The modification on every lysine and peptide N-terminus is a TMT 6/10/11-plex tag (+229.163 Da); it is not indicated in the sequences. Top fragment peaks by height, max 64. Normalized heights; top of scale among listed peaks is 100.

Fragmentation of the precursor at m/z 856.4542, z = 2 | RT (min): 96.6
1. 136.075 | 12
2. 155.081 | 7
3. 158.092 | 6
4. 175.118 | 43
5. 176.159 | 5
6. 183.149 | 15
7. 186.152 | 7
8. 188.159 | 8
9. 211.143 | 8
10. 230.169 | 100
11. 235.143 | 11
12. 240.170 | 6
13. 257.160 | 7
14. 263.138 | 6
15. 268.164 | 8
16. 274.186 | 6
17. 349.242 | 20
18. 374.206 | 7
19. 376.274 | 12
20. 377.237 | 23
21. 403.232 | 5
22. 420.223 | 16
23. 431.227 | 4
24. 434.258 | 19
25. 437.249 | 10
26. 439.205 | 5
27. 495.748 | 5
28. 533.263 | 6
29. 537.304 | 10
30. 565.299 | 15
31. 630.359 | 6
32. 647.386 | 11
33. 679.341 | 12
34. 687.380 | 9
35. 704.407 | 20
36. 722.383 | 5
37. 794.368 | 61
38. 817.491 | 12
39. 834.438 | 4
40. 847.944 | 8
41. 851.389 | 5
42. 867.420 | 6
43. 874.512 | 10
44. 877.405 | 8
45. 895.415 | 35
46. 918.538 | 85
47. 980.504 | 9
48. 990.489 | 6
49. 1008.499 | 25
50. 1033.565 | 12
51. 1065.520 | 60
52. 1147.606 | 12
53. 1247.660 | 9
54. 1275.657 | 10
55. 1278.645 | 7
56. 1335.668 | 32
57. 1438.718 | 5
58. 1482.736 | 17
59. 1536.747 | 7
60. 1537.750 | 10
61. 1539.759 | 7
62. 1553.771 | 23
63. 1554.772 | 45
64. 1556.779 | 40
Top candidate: FGMNDTLGPIYVR (99%)
Chemical formula: C75[13C]4H123N18[15N]O21S; Precursor error: -1.6 ppm
Fragment ions: y1 175.118, y2 274.186, y3 437.249, y5 647.386, y6 704.407, y7 817.491, y8 918.538, y9 1033.565, y10 1147.606, y11 1278.645, y12 1335.668, b1 377.237, b2 434.258, b3 565.299, b4 679.341, b5 794.368, b6 895.415, b7 1008.499, b8 1065.520, b10 1275.657, b11 1438.718, y1-NH3 158.092, y2-NH3 257.160, y3-NH3 420.223, y5-NH3 630.359, y6-NH3 687.380, b6-H2O 877.405, b7-H2O 990.489, a1 349.242, a3 537.304, a6 867.420, a7 980.504, a10 1247.660, precursor-NH3^2+ 847.944, internal GP 155.081, internal PI-CO 183.149, internal PI 211.143, internal YV-CO 235.143, internal YV 263.138, internal LGP 268.164, internal PIY 374.206, internal GPIY 431.227, Imm-Y 136.075, whole tag 230.169

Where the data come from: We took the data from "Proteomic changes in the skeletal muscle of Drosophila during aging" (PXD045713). Organism of origin: Drosophila melanogaster. The proteins were cleaved with trypsin. Instrument: Orbitrap Fusion (fragmentation by HCD).